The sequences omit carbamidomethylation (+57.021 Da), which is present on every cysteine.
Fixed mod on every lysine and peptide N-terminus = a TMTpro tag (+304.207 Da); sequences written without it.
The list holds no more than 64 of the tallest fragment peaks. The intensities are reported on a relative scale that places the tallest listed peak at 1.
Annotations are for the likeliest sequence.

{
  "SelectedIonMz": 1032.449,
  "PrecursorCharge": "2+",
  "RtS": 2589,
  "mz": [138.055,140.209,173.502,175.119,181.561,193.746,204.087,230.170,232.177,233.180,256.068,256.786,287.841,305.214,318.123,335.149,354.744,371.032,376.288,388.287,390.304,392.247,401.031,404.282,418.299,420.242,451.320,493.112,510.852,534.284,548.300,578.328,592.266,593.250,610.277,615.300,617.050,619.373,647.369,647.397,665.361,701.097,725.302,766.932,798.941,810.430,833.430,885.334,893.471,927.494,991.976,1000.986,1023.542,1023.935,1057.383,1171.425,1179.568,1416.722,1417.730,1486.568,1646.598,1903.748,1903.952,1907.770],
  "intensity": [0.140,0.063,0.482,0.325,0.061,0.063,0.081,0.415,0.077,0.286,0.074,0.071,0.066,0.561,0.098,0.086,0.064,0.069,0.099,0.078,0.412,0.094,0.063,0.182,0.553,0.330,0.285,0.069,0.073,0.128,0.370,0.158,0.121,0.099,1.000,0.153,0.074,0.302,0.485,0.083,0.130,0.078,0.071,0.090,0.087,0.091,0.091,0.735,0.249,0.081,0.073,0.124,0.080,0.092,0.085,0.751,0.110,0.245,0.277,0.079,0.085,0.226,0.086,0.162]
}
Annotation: 175.119 is y1; 335.149 is y2; 610.277 is y4; 725.302 is y5; 885.334 is y6; 1057.383 is y8; 1171.425 is y9; 1486.568 is y12; 1646.598 is y13; 418.299 is b1; 578.328 is b2; 665.361 is b3; 893.471 is b5; 1179.568 is b8; 318.123 is y2-NH3; 592.266 is y4-H2O; 593.250 is y4-NH3; 390.304 is a1; 1023.935 is parent-NH3 2+; 305.214 is cleaved tag
Top candidate: LCSLDNGDCDQFCR
P(correct): 0.99
Calculated mass: 2062.8831 Da | Share of listed intensity explained: 46% | Bonds covered: 10 of 13 | Source protein: Coagulation factor X (F10, Q63207) | Residues: 128-141 | Residues the ladder does not order: L4-D5, G7-D8, Q11-F12

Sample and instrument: The material is from Rattus norvegicus. Conditions of this sample: material: whole brain. Digest: trypsin. Setup: Orbitrap Fusion, HCD.